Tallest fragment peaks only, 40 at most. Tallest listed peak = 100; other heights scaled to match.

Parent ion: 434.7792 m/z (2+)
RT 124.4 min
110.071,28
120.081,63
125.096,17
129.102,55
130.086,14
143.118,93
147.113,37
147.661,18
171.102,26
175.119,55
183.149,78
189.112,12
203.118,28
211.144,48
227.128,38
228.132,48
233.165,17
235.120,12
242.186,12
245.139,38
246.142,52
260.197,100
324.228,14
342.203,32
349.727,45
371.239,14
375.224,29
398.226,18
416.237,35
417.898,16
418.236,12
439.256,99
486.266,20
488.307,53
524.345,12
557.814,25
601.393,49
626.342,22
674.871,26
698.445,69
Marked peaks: 260.197 -> y2; 439.256 -> PLLD internal; 143.118 -> a2; 698.445 -> y6; 129.102 -> y1-H2O; 488.307 -> y4; 601.393 -> y5; 349.727 -> y6++; 147.113 -> y1; 342.203 -> LLD internal; 375.224 -> y3; 324.228 -> LPL internal; 130.086 -> y1-NH3; 242.186 -> y2-H2O
Interpretation: GLPLLDLK
Match confidence: secure, 99%
Modified residues: none
Calculated mass: 867.5430 Da
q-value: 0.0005
Species: Mycobacterium tuberculosis

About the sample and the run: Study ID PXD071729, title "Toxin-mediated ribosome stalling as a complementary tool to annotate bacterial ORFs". The biological material was derived from Mycobacterium tuberculosis H37Rv. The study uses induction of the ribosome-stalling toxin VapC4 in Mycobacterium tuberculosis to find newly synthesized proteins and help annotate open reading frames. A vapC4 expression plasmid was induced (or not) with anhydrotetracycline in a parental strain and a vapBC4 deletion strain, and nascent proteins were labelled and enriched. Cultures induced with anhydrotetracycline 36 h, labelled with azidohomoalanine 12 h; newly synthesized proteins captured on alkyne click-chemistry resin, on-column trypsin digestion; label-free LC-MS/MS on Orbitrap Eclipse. Digestion was done with trypsin. Spectrometer: Orbitrap Eclipse.